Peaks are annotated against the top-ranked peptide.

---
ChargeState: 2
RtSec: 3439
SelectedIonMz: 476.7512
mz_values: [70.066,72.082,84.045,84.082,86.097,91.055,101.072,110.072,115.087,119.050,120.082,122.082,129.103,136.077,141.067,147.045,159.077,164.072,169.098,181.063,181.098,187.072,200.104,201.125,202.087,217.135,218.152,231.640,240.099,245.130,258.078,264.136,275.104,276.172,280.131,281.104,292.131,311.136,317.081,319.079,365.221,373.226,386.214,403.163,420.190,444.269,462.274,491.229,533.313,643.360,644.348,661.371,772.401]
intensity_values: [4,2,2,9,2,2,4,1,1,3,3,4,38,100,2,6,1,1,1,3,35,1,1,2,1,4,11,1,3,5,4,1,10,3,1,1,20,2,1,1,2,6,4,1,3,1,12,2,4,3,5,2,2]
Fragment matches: 218.15 is y2 +KA | 365.22 is y3 +F | 462.27 is y4 +P | 231.64 is y4++ | 533.31 is y5 +A | 661.37 is y6 +Q | 292.13 is b2 +YQ | 420.19 is b3 +Q | 491.23 is b4 +A | 201.13 is y2-NH3 | 644.35 is y6-NH3 | 772.40 is y7-NH3 | 275.10 is b2-NH3 | 403.16 is b3-NH3 | 264.14 is a2 | 169.10 is internal AP | 200.10 is internal QA | 217.14 is internal PF-CO | 245.13 is internal PF | 276.17 is internal FK | 373.23 is internal PFK | 70.07 is Imm-P | 84.05 is Imm-Q-NH3 | 84.08 is Imm-K-NH3 | 101.07 is Imm-Q | 120.08 is Imm-F | 136.08 is Imm-Y
Likeliest peptide: YQQAPFKA
Reliability: confident, 99%
PTMs: none
Calculated monoisotopic mass: 951.4814 Da
Matched intensity: 64%
Backbone bonds with an ion: 5 of 7
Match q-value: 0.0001
Order not fixed by the main ion series: Y1-Q2, K7-A8

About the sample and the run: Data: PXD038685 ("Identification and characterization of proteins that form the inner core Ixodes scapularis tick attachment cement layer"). The study covers Ixodes scapularis and Oryctolagus cuniculus. Cleaved with trypsin. The instrument used was Q Exactive HF.